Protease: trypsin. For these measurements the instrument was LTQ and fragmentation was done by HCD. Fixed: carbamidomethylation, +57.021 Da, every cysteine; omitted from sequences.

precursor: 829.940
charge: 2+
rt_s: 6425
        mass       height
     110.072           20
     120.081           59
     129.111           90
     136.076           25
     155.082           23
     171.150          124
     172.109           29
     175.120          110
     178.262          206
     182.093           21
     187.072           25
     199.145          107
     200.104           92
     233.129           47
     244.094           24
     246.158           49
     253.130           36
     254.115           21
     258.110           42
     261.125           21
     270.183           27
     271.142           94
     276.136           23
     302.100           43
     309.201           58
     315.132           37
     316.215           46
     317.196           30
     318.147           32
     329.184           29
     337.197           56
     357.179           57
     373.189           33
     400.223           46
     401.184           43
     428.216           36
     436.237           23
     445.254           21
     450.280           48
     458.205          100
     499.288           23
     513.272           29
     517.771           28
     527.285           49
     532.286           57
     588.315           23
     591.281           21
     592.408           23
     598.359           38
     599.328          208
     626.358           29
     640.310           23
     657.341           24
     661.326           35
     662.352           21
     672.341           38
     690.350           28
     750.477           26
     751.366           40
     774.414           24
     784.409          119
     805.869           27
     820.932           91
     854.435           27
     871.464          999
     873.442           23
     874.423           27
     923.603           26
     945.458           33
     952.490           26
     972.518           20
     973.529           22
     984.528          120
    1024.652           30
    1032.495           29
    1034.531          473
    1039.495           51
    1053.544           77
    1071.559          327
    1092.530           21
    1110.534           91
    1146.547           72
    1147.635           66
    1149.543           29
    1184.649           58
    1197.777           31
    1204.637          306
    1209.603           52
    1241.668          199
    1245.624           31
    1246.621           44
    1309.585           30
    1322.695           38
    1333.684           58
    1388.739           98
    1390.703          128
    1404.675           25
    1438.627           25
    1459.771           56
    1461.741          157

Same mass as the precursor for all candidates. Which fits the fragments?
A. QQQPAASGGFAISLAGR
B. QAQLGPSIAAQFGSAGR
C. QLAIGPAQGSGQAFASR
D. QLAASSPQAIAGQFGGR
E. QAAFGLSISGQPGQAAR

E

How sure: very high, 99%
Marked peaks:
| m/z | ion |
|---|---|
| 175.12 | y1 |
| 246.16 | y2 |
| 317.20 | y3 |
| 445.25 | y4 |
| 599.33 | y6 |
| 784.41 | y8 |
| 984.53 | y10 |
| 1071.56 | y11 |
| 1184.65 | y12 |
| 1241.67 | y13 |
| 1388.74 | y14 |
| 1459.77 | y15 |
| 200.10 | b2 |
| 271.14 | b3 |
| 588.32 | b6 |
| 1053.54 | y11-H2O |
| 182.09 | b2-H2O |
| 253.13 | b3-H2O |
| 254.12 | b3-NH3 |
| 401.18 | b4-NH3 |
| 458.21 | b5-NH3 |
| 657.34 | b7-H2O |
| 172.11 | a2 |
| 820.93 | precursor-H2O++ |
| 276.14 | internal AFG |
| 120.08 | imm(F) |